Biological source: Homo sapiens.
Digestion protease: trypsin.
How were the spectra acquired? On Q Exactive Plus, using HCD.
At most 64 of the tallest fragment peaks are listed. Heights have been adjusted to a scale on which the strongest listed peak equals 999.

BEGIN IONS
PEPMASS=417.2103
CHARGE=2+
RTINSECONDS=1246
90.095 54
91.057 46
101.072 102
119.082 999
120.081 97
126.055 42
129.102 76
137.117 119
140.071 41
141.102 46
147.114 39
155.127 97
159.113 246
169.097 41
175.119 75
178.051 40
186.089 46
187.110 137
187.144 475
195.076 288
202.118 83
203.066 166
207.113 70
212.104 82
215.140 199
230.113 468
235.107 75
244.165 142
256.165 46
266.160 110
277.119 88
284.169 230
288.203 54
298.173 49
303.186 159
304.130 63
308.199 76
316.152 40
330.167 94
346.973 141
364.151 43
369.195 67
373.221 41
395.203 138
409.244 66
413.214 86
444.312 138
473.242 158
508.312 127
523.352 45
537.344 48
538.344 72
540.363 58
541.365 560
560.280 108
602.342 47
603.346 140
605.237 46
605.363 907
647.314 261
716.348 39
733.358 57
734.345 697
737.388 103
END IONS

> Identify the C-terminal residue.
Residue: lysine (K).

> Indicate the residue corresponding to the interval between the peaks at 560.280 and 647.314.
Subtraction gives 87.034, which matches the residue mass of serine (S) (87.032).

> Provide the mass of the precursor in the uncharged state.
The calculation (m/z − 1.00728) × 2 returns 832.406 Da.

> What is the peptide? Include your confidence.
VSSFEEK(+8)
Conf.: very high, 99%

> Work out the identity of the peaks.
155.127 (y1) | 284.169 (y2) | 413.214 (y3) | 560.280 (y4) | 647.314 (y5) | 734.345 (y6) | 187.110 (b2) | 137.117 (y1-H2O) | 266.160 (y2-H2O) | 395.203 (y3-H2O) | 169.097 (b2-H2O) | 159.113 (a2) | 364.151 (internal-SFE) | 120.081 (F immonium)

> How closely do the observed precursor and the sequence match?
The calculated m/z is 417.2102, so the error is +0.3 ppm.

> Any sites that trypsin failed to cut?
Zero missed sites.

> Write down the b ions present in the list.
b2.